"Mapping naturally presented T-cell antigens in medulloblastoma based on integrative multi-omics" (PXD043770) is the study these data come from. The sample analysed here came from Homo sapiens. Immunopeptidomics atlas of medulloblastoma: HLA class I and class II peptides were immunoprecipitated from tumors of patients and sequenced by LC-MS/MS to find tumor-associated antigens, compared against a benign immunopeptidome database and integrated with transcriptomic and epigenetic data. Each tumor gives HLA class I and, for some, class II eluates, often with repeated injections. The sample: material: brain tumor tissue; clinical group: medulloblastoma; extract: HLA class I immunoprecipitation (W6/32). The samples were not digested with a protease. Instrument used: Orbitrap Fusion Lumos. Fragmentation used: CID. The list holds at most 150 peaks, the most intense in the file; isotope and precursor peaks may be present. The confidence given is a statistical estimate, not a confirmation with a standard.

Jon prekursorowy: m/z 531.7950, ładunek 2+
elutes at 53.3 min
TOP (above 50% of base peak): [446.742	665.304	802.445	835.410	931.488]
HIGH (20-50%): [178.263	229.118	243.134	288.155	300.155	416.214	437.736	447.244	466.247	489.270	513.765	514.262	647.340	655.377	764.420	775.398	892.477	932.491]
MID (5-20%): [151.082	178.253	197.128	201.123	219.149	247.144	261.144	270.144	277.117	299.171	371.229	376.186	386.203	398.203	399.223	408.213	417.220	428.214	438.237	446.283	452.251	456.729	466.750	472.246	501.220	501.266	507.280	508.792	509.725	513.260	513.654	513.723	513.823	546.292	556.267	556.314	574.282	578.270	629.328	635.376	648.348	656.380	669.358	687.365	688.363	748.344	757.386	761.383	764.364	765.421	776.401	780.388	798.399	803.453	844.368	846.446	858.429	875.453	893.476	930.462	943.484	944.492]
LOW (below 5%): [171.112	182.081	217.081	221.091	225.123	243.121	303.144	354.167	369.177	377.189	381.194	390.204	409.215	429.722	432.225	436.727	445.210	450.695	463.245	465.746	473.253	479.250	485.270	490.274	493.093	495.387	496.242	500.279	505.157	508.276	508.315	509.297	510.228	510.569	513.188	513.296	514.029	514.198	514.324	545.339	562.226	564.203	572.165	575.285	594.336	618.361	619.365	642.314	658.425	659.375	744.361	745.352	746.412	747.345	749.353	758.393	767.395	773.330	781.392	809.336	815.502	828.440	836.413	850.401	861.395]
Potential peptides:
  AVQEKVFEL | firm
PTMs: none | Chemical formula: C49H79N11O15 | Bonds covered: 7 of 8 | Protein: Proteasome activator complex subunit 1 (PSME1, Q06323) | Protein positions: 151-159 | Species: Homo sapiens
Assigned peaks: y7^2+ = 446.742 | b8 = 931.488 | b7 = 802.445 | y7 = 892.477 | y7-H2O^2+ = 437.736 | y7^2+ isotope = 447.244 | b8^2+ = 466.247 | y2-H2O = 243.134 | b8 isotope = 932.491 | b6 = 655.377 | y6 = 764.420 | y4-H2O = 489.270 | b7 isotope = 803.453 | y7-H2O^2+ isotope = 438.237 | y3 = 408.213 | y7 isotope = 893.476 | internal QEK = 386.203 | b8^2+ isotope = 466.750 | b5 = 556.314 | b4 = 428.214 | y6 isotope = 765.421 | y5 = 635.376 | y2 = 261.144 | b5-NH3^2+ = 270.144 | b3 = 299.171 | y4 = 507.280 | b6 isotope = 656.380 | y7-NH3 = 875.453 | b2 = 171.112 | y4-H2O isotope = 490.274 | y6-H2O = 746.412 | y3-H2O = 390.204 | internal VQEK = 485.270 | y3 isotope = 409.215
Probably mixed in: FVELGTQPAT, charge 2, m/z 531.78; its peaks: b2 = 247.144 | y3 = 288.155 | b3 = 376.186 | y4 = 416.214 | b5 = 546.292 | y6 = 574.282 | b6 = 647.340 | y7 = 687.365 | b7 = 775.398 | b9 = 943.484